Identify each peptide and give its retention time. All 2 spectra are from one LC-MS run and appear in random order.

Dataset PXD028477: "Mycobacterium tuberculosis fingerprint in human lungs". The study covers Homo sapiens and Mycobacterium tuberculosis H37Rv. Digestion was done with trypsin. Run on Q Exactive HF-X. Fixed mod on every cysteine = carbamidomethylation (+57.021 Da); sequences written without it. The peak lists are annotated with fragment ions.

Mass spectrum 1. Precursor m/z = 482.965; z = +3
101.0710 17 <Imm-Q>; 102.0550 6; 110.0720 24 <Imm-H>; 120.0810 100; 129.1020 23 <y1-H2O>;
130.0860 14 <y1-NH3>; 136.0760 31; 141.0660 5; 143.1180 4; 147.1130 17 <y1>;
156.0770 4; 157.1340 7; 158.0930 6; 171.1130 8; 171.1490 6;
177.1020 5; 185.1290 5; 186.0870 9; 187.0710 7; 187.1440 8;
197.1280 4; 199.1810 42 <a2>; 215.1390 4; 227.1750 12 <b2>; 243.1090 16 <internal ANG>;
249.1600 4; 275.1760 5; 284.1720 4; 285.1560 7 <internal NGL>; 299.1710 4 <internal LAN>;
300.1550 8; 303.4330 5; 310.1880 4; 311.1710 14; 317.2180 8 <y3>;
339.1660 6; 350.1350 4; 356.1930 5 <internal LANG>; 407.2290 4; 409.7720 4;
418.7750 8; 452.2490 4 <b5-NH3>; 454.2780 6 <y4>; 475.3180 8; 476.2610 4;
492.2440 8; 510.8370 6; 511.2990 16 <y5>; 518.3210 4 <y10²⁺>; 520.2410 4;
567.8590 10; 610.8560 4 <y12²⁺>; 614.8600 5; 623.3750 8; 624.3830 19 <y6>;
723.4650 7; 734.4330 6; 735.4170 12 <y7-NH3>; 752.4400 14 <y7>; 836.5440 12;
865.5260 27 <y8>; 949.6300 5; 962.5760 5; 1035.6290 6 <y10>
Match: ILANGLLQLGHGLK (99%)
RT: 46.7 min

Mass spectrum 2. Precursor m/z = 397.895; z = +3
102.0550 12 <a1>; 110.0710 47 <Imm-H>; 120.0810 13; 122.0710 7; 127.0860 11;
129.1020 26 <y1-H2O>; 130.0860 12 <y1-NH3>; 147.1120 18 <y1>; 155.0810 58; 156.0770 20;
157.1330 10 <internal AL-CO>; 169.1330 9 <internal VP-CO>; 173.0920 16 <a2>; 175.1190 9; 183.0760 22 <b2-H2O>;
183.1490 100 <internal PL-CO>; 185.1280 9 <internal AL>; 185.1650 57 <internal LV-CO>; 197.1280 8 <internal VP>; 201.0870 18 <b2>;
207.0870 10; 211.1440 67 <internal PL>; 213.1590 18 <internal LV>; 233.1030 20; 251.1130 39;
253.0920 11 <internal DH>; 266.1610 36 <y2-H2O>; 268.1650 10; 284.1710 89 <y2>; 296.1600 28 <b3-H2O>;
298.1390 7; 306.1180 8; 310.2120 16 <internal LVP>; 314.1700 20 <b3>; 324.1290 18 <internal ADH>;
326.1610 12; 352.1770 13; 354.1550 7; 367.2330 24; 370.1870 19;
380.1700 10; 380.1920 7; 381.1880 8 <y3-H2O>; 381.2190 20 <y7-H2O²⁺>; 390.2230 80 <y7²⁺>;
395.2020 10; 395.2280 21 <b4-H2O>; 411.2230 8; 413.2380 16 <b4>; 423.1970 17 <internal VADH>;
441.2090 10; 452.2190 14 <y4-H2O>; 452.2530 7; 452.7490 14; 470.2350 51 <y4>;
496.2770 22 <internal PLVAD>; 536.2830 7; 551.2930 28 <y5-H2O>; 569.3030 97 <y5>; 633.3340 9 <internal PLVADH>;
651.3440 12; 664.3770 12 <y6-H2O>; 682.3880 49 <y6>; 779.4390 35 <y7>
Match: EALVPLVADHK (99%)
RT: 30.7 min